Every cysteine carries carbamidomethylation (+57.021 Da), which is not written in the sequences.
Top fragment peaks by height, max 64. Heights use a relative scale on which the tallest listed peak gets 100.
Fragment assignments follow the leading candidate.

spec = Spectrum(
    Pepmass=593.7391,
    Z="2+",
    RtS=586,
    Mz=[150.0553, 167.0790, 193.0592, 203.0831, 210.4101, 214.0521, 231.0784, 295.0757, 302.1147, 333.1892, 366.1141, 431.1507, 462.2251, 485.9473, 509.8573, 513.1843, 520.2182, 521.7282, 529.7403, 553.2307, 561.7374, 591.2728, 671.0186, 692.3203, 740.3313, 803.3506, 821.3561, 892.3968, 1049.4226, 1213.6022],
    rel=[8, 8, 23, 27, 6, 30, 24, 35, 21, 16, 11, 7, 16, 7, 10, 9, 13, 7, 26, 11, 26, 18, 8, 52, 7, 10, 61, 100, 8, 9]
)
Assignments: 333.1892 y3; 462.2251 y4; 591.2728 y5; 692.3203 y6; 821.3561 y7; 892.3968 y8; 520.2182 y9^2+; 295.0757 b2; 366.1141 b3; 803.3506 y7-H2O; 231.0784 b2-CH4SO; 302.1147 b3-CH4SO; 561.7374 prec-CH4SO^2+
Proposed sequence: M(+15.99)M(+15.99)AETEEASR (99%)
Modifications: oxidation on M1 and oxidation on M2; Monoisotopic mass: 1185.4642 Da; Precursor mass error: -0.5 ppm; Explained intensity: 66%; Backbone bonds with an ion: 7 of 9; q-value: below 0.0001; Order not shown by the fragments: A8-R10

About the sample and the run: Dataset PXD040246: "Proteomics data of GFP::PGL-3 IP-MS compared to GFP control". Derived from Caenorhabditis elegans. Immunoprecipitation-mass spectrometry was used to identify protein components of PGL granules in heat-stressed Caenorhabditis elegans embryos. GFP::PGL-3 was pulled down with GFP-Trap beads from extracts of embryos grown at 26 °C and compared with a GFP-only control pull-down. Sample conditions: material: embryos; treatment: heat stress (26 °C); extract: GFP-Trap immunoprecipitation. Protein digestion was performed with trypsin. Acquisition: HCD on Orbitrap Exploris 480.